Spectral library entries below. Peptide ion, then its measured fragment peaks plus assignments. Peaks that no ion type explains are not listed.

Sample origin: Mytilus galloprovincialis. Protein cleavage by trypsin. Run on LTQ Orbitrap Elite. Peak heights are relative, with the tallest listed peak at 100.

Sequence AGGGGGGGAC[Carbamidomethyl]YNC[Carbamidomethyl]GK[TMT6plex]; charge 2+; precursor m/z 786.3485
133.043,18 immonium C(cam)
136.075,17 immonium Y
172.071,25 internal GGG
229.093,30 internal GGGG
230.170,86 tag ion
243.108,20 b4
357.153,15 b6
376.275,23 y1
433.296,79 y2
453.183,27 b8-H2O
524.220,17 b9-H2O
593.327,100 y3
690.341,23 y4-NH3
707.373,80 y4
870.432,50 y5
1030.471,59 y6
Est. probability: 0.99

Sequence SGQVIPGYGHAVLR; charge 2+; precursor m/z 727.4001
101.069,31 immonium Q
110.071,8 immonium H
145.061,15 b2
155.081,6 internal PG
175.119,15 y1
186.087,9 internal GQ
195.087,5 internal GH
209.103,6 internal HA
245.124,10 a3
266.124,6 internal GHA
273.119,75 b3
344.193,7 a4
372.187,9 b4
458.309,7 y4
512.224,14 internal PGYGH
583.262,26 internal PGYGHA
652.391,8 y6
872.475,12 y8
952.498,9 y9-NH3
969.526,100 y9
Est. probability: 0.99

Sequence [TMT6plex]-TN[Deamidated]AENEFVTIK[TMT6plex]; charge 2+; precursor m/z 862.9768
120.080,6 immonium F
230.170,82 tag ion
303.222,11 a1
331.218,19 b1
376.275,37 y1
446.244,100 b2
489.358,12 y2
517.281,4 b3
590.407,22 y3
618.327,5 a4
646.324,5 b4
689.475,5 y4
760.368,9 b5
889.409,29 b6
1008.478,6 a7
1036.470,14 b7
1135.538,7 b8
Est. probability: 0.99

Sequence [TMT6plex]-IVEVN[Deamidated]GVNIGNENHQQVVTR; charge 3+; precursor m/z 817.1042
110.071,28 immonium H
175.119,26 y1
230.170,55 tag ion
259.140,10 y2-NH3
276.167,13 y2
315.259,25 a1
343.254,43 b1
375.235,15 y3
442.323,42 b2
474.304,13 y4
543.371,12 a3
571.365,100 b3
602.362,30 y5
642.440,13 a4
670.433,51 b4
713.393,11 y6-NH3
730.421,40 y6
785.461,46 b5
814.486,10 a6
842.482,96 b6
867.481,23 y7
913.555,14 a7
941.550,28 b7
981.524,19 y8
1055.594,36 b8
1110.562,9 y9
1224.612,11 y10
1281.632,62 y11
Est. probability: 0.99